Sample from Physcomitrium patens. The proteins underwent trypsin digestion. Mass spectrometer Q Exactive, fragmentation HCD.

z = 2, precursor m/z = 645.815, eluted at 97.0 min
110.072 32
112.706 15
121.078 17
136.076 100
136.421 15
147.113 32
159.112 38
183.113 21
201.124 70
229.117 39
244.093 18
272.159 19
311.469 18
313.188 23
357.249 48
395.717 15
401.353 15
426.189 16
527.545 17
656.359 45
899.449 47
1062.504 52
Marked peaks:
  147.113 y1
  357.249 y3
  656.359 y6
  899.449 y9
  1062.504 y10
  229.117 b2
  201.124 a2
  244.093 int. GGE
  136.076 imm(Y)
Best candidate: EVYGGEPSDPLK
Est. probability: 0.90
Theoretical neutral mass: 1289.6139 Da | Share of listed intensity explained: 63% | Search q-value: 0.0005 | Measured neutral mass: 1289.615 Da | Residues the ladder does not order: E1-V2, G4-E6, P7-D9, P10-L11